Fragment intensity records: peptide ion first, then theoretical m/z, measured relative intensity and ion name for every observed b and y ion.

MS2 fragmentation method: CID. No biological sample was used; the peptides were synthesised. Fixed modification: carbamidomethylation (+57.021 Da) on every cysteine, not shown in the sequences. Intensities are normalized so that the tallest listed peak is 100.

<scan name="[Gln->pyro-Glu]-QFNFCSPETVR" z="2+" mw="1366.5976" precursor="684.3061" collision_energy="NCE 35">
<mz>259.108 274.187 301.169 373.151 375.235 424.700 498.234 504.278 520.219 555.256 601.330 628.790 688.362 767.282 848.393 993.377 995.461 1094.425 1109.504 1193.493</mz>
<intensity>3 6 1 40 16 2 7 5 99 40 100 6 4 25 83 10 11 8 1 16</intensity>
<label>"b2" "y2" "y5²⁺" "b3" "y3" "y7²⁺" "y8²⁺" "y4" "b4" "y9²⁺" "y5" "y10²⁺" "y6" "b6" "y7" "b8" "y8" "b9" "y9" "b10"</label>
</scan>

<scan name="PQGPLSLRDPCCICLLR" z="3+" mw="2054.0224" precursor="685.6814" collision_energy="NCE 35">
<mz>226.119 283.140 482.764 546.262 561.318 611.306 674.402 738.368 781.884 834.432 838.426 886.952 915.463 964.521 979.492 1091.516</mz>
<intensity>5 2 5 5 2 2 16 5 7 1 2 17 100 2 9 9</intensity>
<label>"b2" "b3" "b9²⁺" "y8²⁺" "y4" "b11²⁺" "y5" "y11²⁺" "y12²⁺" "y6" "y13²⁺" "y14²⁺" "y15²⁺" "b9" "y16²⁺" "y8"</label>
</scan>

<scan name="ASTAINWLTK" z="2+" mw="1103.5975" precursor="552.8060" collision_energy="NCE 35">
<mz>248.160 331.161 361.245 444.245 473.771 517.287 547.324 661.367 744.367 774.451 845.488 857.452 946.536 958.499</mz>
<intensity>32 23 14 32 100 5 14 95 9 91 41 27 23 14</intensity>
<label>"y2" "b4" "y3" "b5" "y8²⁺" "y9²⁺" "y4" "y5" "b7" "y6" "y7" "b8" "y8" "b9"</label>
</scan>

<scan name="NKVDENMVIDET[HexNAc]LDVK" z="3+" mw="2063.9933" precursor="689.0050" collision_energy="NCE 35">
<mz>246.181 350.667 361.208 416.187 457.241 465.721 474.292 522.263 568.290 579.777 586.283 617.824 644.298 700.326 778.419 796.361 831.367 852.903 907.462 910.417 911.935 930.435 959.951 975.982 1022.489 1043.519 1135.573 1158.546</mz>
<intensity>7 2 8 6 7 16 4 100 8 9 5 3 8 2 4 2 15 3 3 20 5 19 6 2 7 4 8 2</intensity>
<label>"y2" "b6²⁺" "y3" "b7²⁺" "b4" "b8²⁺" "y4" "b9²⁺" "y8²⁺" "b10²⁺" "b5" "y9²⁺" "b11²⁺" "b6" "y5" "b12²⁺" "b7" "b13²⁺" "y6" "b14²⁺" "y14²⁺" "b8" "b15²⁺" "y15²⁺" "y7" "b9" "y8" "b10"</label>
</scan>

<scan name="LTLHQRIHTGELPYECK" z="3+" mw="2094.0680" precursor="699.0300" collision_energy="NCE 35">
<mz>215.139 218.597 233.145 297.174 307.143 328.223 348.655 375.224 405.197 431.767 436.186 465.282 469.718 498.229 500.296 548.753 550.820 579.331 593.341 599.249 617.282 643.852 673.824 748.920 749.442 751.875 809.386 815.904 830.452 862.526 884.433 894.973 938.429 940.975 974.989 991.499 995.450 999.585 1096.498 1100.632 1157.654 1233.557 1286.696 1346.641 1399.781</mz>
<intensity>2 2 4 1 41 2 4 5 3 5 8 12 1 3 24 4 18 10 18 9 17 61 7 5 11 16 19 37 16 19 54 100 5 32 15 5 26 11 37 1 2 4 3 1 6</intensity>
<label>"b2" "y3²⁺" "b4²⁺" "b5²⁺" "y2" "b3" "y5²⁺" "b6²⁺" "y6²⁺" "b7²⁺" "y3" "b4" "y7²⁺" "y8²⁺" "b8²⁺" "y9²⁺" "b9²⁺" "b10²⁺" "b5" "y4" "y10²⁺" "b11²⁺" "y11²⁺" "b13²⁺" "b6" "y12²⁺" "y6" "y13²⁺" "b14²⁺" "b7" "y14²⁺" "b15²⁺" "y7" "y15²⁺" "b16²⁺" "y16²⁺" "y8" "b8" "y9" "b9" "b10" "y10" "b11" "y11" "b12"</label>
</scan>

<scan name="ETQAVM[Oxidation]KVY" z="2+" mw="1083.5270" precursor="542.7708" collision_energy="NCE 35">
<mz>182.081 231.098 281.150 359.156 402.700 409.245 427.726 430.193 452.234 478.250 529.262 556.280 655.348 676.297 726.385 804.392 854.444 903.460 955.492</mz>
<intensity>26 1 3 1 16 8 4 3 100 2 5 11 6 3 6 12 4 56 5</intensity>
<label>"y1" "b2" "y2" "b3" "b7²⁺" "y3" "y7²⁺" "b4" "b8²⁺" "y8²⁺" "b5" "y4" "y5" "b6" "y6" "b7" "y7" "b8" "y8"</label>
</scan>